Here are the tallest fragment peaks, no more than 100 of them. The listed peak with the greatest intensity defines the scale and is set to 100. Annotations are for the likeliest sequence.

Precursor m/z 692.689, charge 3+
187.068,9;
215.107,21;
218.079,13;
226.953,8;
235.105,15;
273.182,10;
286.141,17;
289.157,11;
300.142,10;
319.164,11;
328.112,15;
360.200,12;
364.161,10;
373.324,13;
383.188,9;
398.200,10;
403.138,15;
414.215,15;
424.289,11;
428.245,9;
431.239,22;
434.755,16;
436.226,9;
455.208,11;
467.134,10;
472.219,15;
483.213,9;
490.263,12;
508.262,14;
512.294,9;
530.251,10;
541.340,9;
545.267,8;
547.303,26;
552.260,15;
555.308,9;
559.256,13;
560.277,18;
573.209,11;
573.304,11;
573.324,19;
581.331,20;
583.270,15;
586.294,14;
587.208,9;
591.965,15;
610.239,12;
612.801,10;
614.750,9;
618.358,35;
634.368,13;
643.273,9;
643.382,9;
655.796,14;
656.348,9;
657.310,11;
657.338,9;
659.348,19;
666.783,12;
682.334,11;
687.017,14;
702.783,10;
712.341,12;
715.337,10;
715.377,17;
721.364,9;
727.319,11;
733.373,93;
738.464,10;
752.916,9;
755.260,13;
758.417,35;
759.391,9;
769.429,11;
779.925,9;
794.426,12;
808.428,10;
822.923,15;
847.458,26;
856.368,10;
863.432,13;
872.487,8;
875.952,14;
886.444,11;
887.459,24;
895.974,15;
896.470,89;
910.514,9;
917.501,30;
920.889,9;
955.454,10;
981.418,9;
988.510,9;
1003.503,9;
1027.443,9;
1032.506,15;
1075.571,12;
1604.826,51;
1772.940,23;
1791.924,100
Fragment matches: y5 547.303, y7 +DA 733.373, y9 +AL 917.501, y10 +D 1032.506, y11²⁺ +L 573.304, y15 1604.826, y16²⁺ +W 895.974, b3 +DGL 286.141, b4 +W 472.219, y16-H2O 1772.940, y16-NH3²⁺ 887.459, parent-NH3³⁺ 687.017
Sequences that fit:
#1 DGLWTTEKLDALDALGTEK	0.90
Chemical formula: C91H146N22O33
Calculated monoisotopic mass: 2075.0423 Da
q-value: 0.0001
Protein match: Inosine-uridine nucleoside N-ribohydrolase (CCNA_02005, A0A0H3C7Y5)
Protein positions: 195-213
Species: Caulobacter vibrioides
Order not fixed by the main ion series: D1-L3, T5-K8, A11-L12, D13-A14, L15-K19

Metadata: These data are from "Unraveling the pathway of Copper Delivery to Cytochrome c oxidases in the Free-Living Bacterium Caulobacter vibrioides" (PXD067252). This sample is of Caulobacter vibrioides NA1000 origin. The sample: strain: NA1000; material: whole cells. Protein digestion was performed with trypsin. Which instrument? timsTOF Pro.